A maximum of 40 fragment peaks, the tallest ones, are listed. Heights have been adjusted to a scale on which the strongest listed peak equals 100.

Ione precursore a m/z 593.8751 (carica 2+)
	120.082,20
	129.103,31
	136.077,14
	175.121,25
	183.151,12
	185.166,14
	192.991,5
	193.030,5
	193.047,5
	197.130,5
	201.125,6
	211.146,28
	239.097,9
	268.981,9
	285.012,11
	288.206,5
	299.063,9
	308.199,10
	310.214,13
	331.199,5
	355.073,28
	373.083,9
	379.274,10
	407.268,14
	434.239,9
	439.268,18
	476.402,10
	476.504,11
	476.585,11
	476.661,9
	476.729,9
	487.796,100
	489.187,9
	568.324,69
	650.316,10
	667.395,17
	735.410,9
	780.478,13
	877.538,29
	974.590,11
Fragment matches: 568.32 is y5, 667.40 is y6, 780.48 is y7, 877.54 is y8, 439.27 is y8++, 974.59 is y9, 487.80 is y9++, 310.21 is b3, 407.27 is b4, 185.17 is a2, 379.27 is a4, 183.15 is internal-PL-CO, 197.13 is internal-VP, 211.15 is internal-PL, 308.20 is internal-PPL
Candidate sequences:
* LVPPLVPQRPA: very high
Modifications: none; Calculated mass: 1185.7234 Da; Intensity explained: 56%; Cleavages seen: 5 of 10; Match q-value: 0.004; Source protein: Structure-specific endonuclease subunit SLX4 (SLX4, Q8IY92); Position in protein: 550-560; Taxon: Homo sapiens; Specificity: one end was not made by the enzyme

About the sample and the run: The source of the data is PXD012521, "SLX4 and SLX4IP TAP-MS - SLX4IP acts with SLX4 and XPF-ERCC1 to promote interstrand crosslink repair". Sample organism: Homo sapiens. Sample conditions: strain: HEK293T; material: cells; treatment: untreated; extract: tandem affinity purification (streptavidin and S-protein beads). Protease: trypsin. MS2 spectra: HCD, acquired on Q Exactive.